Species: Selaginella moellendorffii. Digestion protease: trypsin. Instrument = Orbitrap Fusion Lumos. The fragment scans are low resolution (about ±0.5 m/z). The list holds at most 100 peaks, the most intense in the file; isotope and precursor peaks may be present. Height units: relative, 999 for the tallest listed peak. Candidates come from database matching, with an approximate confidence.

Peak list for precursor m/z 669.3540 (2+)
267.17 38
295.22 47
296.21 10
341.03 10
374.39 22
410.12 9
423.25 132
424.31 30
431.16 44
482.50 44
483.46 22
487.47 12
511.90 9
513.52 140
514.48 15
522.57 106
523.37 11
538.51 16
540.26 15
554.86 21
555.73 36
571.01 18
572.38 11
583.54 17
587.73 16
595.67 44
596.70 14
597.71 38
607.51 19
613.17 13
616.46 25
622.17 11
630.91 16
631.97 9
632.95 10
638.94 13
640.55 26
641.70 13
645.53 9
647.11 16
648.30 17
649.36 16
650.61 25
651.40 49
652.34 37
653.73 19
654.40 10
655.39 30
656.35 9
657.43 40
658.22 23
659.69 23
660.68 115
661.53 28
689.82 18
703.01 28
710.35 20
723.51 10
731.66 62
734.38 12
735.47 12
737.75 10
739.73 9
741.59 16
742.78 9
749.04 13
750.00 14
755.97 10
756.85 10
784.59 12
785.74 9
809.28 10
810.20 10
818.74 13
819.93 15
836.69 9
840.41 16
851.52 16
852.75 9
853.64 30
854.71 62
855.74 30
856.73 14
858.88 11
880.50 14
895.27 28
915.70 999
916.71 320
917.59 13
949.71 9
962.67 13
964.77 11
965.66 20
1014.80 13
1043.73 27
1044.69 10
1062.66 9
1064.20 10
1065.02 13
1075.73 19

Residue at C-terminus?
Arginine, R.

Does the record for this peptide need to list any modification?
None.

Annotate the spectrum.
374.39 -> y3 | 731.66 -> y6 | 915.70 -> y8 | 1043.73 -> y9 | 522.57 -> y9^2 | 295.22 -> b2 | 423.25 -> b3 | 616.46 -> y5-18 | 513.52 -> y9-18^2 | 267.17 -> a2 | 660.68 -> precursor-18^2 | 424.31 -> b3+i | 916.71 -> y8+i | 1044.69 -> y9+i

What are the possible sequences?
1. FFQPSPFLQAR | near certain

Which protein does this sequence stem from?
Uncharacterized protein (SELMODRAFT_168461, D8R530), residues 693 to 703; number of other genes with the same peptide: 1.